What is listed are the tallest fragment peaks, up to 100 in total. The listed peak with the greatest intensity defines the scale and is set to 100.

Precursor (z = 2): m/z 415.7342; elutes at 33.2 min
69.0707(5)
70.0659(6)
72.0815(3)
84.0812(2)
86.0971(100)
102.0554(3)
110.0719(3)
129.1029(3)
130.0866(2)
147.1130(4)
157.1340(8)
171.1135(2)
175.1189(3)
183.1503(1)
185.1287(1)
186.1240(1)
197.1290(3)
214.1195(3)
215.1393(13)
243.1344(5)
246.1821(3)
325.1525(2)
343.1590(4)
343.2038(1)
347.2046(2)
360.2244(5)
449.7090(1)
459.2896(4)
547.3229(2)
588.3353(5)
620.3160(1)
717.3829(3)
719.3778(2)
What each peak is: {"86.10": "imm L/I", "215.14": "a2", "588.34": "y5", "243.13": "b2", "360.22": "y3", "459.29": "y4", "147.11": "y1", "343.16": "internal-EVN", "72.08": "imm V", "129.10": "y1-H2O", "214.12": "internal-VN", "102.06": "imm E", "717.38": "y6", "246.18": "y2", "325.15": "internal-EVN-H2O", "84.08": "imm K-NH3", "130.09": "y1-NH3", "186.12": "internal-VN-CO"}
What it could be:
1) IEEVNVK | 0.99
PTMs: none | Formula: C36H63N9O13 | Precursor error: -0.8 ppm | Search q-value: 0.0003 | Species: Drosophila melanogaster | Measured neutral mass: 829.454 Da

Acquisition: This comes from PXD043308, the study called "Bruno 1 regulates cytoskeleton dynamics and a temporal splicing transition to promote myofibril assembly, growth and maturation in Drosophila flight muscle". Source organism: Drosophila melanogaster. Proteolysis: trypsin. MS2 spectra: HCD, acquired on Q Exactive HF.